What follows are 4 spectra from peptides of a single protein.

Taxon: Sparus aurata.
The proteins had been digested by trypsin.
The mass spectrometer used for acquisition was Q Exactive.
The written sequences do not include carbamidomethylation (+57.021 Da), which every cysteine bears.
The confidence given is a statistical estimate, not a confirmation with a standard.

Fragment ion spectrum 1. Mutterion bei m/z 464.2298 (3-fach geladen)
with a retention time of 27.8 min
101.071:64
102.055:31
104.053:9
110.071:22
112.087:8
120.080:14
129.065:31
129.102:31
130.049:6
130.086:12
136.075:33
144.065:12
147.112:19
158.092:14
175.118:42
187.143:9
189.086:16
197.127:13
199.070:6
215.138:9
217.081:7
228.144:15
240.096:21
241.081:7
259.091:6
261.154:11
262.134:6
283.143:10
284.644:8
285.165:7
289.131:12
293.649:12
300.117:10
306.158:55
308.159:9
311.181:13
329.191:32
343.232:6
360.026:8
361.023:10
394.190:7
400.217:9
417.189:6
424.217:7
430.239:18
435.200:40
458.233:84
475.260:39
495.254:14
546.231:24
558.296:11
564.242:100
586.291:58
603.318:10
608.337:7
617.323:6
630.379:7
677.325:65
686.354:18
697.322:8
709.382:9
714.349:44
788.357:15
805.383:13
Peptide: RATEQQLEEMR
Probability: 99%
Identified fragments:
101.071:64 [immonium Q]
102.055:31 [immonium E]
104.053:9 [immonium M]
110.071:22 [?]
112.087:8 [immonium R-NH3]
120.080:14 [?]
129.065:31 [?]
129.102:31 [?]
130.049:6 [?]
130.086:12 [?]
136.075:33 [?]
144.065:12 [?]
147.112:19 [?]
158.092:14 [y1-NH3+]
175.118:42 [y1+]
187.143:9 [?]
189.086:16 [?]
197.127:13 [?]
199.070:6 [?]
215.138:9 [?]
217.081:7 [?]
228.144:15 [b2+]
240.096:21 [?]
241.081:7 [internal-EE-H2O]
259.091:6 [internal-EE]
261.154:11 [?]
262.134:6 [?]
283.143:10 [?]
284.644:8 [b5-H2O++]
285.165:7 [?]
289.131:12 [y2-NH3+]
293.649:12 [b5++]
300.117:10 [?]
306.158:55 [y2+]
308.159:9 [?]
311.181:13 [b3-H2O+]
329.191:32 [b3+]
343.232:6 [?]
360.026:8 [?]
361.023:10 [?]
394.190:7 [y6-H2O++]
400.217:9 [?]
417.189:6 [y3-H2O+]
424.217:7 [?]
430.239:18 [a4+]
435.200:40 [y3+]
458.233:84 [b4+]
475.260:39 [?]
495.254:14 [?]
546.231:24 [y4-H2O+]
558.296:11 [a5+]
564.242:100 [y4+]
586.291:58 [b5+]
603.318:10 [?]
608.337:7 [?]
617.323:6 [?]
630.379:7 [?]
677.325:65 [y5+]
686.354:18 [a6+]
697.322:8 [b6-NH3+]
709.382:9 [?]
714.349:44 [b6+]
788.357:15 [y6-NH3+]
805.383:13 [y6+]

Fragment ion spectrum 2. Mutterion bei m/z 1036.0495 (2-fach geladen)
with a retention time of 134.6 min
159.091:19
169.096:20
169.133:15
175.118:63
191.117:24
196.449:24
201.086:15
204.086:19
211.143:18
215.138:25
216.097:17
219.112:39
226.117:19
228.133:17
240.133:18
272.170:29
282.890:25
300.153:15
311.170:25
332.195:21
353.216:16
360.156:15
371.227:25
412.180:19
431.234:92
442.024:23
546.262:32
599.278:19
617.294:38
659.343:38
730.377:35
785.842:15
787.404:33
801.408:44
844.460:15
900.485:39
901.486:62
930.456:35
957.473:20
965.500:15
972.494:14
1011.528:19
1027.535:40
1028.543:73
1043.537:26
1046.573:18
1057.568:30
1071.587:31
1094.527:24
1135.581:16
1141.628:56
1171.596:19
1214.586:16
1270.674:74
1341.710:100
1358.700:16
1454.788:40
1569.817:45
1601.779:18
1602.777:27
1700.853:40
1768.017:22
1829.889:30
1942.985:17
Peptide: KLEMDLAELQLQIDAANR
Probability: 99%
Identified fragments:
159.091:19 [?]
169.096:20 [?]
169.133:15 [?]
175.118:63 [y1+]
191.117:24 [?]
196.449:24 [?]
201.086:15 [internal-AE]
204.086:19 [?]
211.143:18 [?]
215.138:25 [?]
216.097:17 [?]
219.112:39 [?]
226.117:19 [?]
228.133:17 [?]
240.133:18 [?]
272.170:29 [?]
282.890:25 [?]
300.153:15 [internal-DLA]
311.170:25 [?]
332.195:21 [?]
353.216:16 [b3-H2O+]
360.156:15 [internal-MDL]
371.227:25 [b3+]
412.180:19 [?]
431.234:92 [y4+]
442.024:23 [?]
546.262:32 [y5+]
599.278:19 [b5-H2O+]
617.294:38 [b5+]
659.343:38 [y6+]
730.377:35 [b6+]
785.842:15 [?]
787.404:33 [y7+]
801.408:44 [b7+]
844.460:15 [?]
900.485:39 [y8+]
901.486:62 [?]
930.456:35 [b8+]
957.473:20 [?]
965.500:15 [?]
972.494:14 [?]
1011.528:19 [?]
1027.535:40 [parent-NH3++]
1028.543:73 [y9+]
1043.537:26 [b9+]
1046.573:18 [?]
1057.568:30 [?]
1071.587:31 [?]
1094.527:24 [?]
1135.581:16 [?]
1141.628:56 [y10+]
1171.596:19 [b10+]
1214.586:16 [?]
1270.674:74 [y11+]
1341.710:100 [y12+]
1358.700:16 [?]
1454.788:40 [y13+]
1569.817:45 [y14+]
1601.779:18 [?]
1602.777:27 [?]
1700.853:40 [y15+]
1768.017:22 [?]
1829.889:30 [y16+]
1942.985:17 [y17+]

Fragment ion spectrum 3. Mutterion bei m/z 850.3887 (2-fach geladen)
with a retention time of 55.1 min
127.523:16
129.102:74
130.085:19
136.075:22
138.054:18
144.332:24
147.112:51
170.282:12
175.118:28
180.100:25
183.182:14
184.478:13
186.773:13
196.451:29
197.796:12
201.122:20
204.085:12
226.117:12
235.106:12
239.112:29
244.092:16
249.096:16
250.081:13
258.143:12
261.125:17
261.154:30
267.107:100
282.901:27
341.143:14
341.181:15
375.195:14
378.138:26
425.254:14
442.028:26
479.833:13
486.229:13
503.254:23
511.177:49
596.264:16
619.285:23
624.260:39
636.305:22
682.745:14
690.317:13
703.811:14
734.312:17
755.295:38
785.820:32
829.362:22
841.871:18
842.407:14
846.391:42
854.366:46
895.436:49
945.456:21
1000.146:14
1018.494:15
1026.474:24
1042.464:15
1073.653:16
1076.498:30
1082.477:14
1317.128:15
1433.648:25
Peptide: HEEDIMVLDDQNNK
Probability: 90%
Identified fragments:
127.523:16 [?]
129.102:74 [y1-H2O+]
130.085:19 [y1-NH3+]
136.075:22 [?]
138.054:18 [?]
144.332:24 [?]
147.112:51 [y1+]
170.282:12 [?]
175.118:28 [?]
180.100:25 [?]
183.182:14 [?]
184.478:13 [?]
186.773:13 [?]
196.451:29 [?]
197.796:12 [?]
201.122:20 [?]
204.085:12 [?]
226.117:12 [?]
235.106:12 [?]
239.112:29 [a2+]
244.092:16 [internal-DQ]
249.096:16 [b2-H2O+]
250.081:13 [?]
258.143:12 [?]
261.125:17 [?]
261.154:30 [y2+]
267.107:100 [b2+]
282.901:27 [?]
341.143:14 [?]
341.181:15 [?]
375.195:14 [y3+]
378.138:26 [b3-H2O+]
425.254:14 [?]
442.028:26 [?]
479.833:13 [?]
486.229:13 [y4-NH3+]
503.254:23 [y4+]
511.177:49 [b4+]
596.264:16 [a5+]
619.285:23 [?]
624.260:39 [b5+]
636.305:22 [?]
682.745:14 [?]
690.317:13 [?]
703.811:14 [?]
734.312:17 [?]
755.295:38 [b6+]
785.820:32 [?]
829.362:22 [y7-NH3+]
841.871:18 [parent-NH3++]
842.407:14 [?]
846.391:42 [y7+]
854.366:46 [b7+]
895.436:49 [?]
945.456:21 [y8+]
1000.146:14 [?]
1018.494:15 [?]
1026.474:24 [?]
1042.464:15 [?]
1073.653:16 [?]
1076.498:30 [y9+]
1082.477:14 [b9+]
1317.128:15 [?]
1433.648:25 [y12+]

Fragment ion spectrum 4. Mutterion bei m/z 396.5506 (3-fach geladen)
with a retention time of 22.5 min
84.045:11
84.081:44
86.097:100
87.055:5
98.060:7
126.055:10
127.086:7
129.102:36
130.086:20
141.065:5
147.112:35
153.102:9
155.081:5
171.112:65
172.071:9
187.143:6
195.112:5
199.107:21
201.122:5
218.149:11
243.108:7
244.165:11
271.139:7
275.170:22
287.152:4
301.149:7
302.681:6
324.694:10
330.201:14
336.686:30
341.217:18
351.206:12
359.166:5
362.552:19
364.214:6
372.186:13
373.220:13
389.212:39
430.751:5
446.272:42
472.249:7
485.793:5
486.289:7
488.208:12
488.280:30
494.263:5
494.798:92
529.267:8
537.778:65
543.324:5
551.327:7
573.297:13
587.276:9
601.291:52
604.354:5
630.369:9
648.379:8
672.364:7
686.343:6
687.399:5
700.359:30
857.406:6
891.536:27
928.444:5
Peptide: LSRDEVVNGAK
Probability: 99%
Identified fragments:
84.045:11 [immonium E-H2O]
84.081:44 [immonium K-NH3]
86.097:100 [immonium L/I]
87.055:5 [immonium N]
98.060:7 [?]
126.055:10 [?]
127.086:7 [?]
129.102:36 [y1-H2O+]
130.086:20 [y1-NH3+]
141.065:5 [?]
147.112:35 [y1+]
153.102:9 [?]
155.081:5 [?]
171.112:65 [?]
172.071:9 [internal-NG]
187.143:6 [?]
195.112:5 [y4++]
199.107:21 [?]
201.122:5 [b2+]
218.149:11 [y2+]
243.108:7 [internal-NGA]
244.165:11 [?]
271.139:7 [internal-VNG]
275.170:22 [y3+]
287.152:4 [?]
301.149:7 [b5++]
302.681:6 [?]
324.694:10 [?]
330.201:14 [?]
336.686:30 [?]
341.217:18 [?]
351.206:12 [?]
359.166:5 [internal-SRD]
362.552:19 [?]
364.214:6 [?]
372.186:13 [y4-NH3+]
373.220:13 [?]
389.212:39 [y4+]
430.751:5 [?]
446.272:42 [?]
472.249:7 [b4+]
485.793:5 [?]
486.289:7 [?]
488.208:12 [internal-SRDE]
488.280:30 [y5+]
494.263:5 [y9++]
494.798:92 [?]
529.267:8 [y10-NH3++]
537.778:65 [y10++]
543.324:5 [?]
551.327:7 [?]
573.297:13 [a5+]
587.276:9 [?]
601.291:52 [b5+]
604.354:5 [?]
630.369:9 [?]
648.379:8 [?]
672.364:7 [a6+]
686.343:6 [?]
687.399:5 [?]
700.359:30 [b6+]
857.406:6 [?]
891.536:27 [?]
928.444:5 [?]

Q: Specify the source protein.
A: Myosin-9 (MYH9, A0A671YDP7).